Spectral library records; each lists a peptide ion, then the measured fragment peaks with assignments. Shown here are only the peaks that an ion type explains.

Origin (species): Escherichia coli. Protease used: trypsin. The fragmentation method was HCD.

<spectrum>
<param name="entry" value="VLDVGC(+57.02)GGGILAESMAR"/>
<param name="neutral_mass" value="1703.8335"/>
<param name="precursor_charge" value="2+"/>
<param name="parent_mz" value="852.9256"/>
<productMz>175.119 185.165 213.160 328.187 464.229 593.271 664.311 777.396 890.472 947.498 1004.518 1061.545 1221.571 1278.595 1377.667 1492.688</productMz>
<i>32 37 25 73 20 18 36 45 12 15 25 60 37 100 13 25</i>
<label>"y(1)" "a(2)" "b(2)" "b(3)" "y(4)" "y(5)" "y(6)" "y(7)" "y(8)" "y(9)" "y(10)" "y(11)" "y(12)" "y(13)" "y(14)" "y(15)"</label>
</spectrum>
Conf.: almost certain

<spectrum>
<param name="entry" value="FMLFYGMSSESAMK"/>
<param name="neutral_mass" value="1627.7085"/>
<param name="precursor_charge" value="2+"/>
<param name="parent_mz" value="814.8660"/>
<productMz>251.121 279.116 392.200 436.223 667.285 739.320 870.384 927.387 1090.453 1237.529 1350.599</productMz>
<i>94 100 41 21 20 28 16 97 90 50 32</i>
<label>"a(2)" "b(2)" "b(3)" "y(4)" "y(12)-17^2" "y(7)" "y(8)" "y(9)" "y(10)" "y(11)" "y(12)"</label>
</spectrum>
Conf.: almost certain

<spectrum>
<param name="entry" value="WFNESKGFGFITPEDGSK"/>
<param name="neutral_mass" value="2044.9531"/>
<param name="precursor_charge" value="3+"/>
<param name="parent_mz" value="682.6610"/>
<productMz>159.092 291.168 306.160 632.288 733.336 735.361 747.352 846.423 856.900 930.447 1050.505 1254.599</productMz>
<i>49 15 26 72 60 11 100 49 12 12 13 13</i>
<label>"imm W" "y(3)" "a(2)" "y(6)" "y(7)" "y(14)^2" "b(13)-18^2" "y(8)" "y(16)^2" "y(17)^2" "y(10)" "y(12)"</label>
</spectrum>
Conf.: almost certain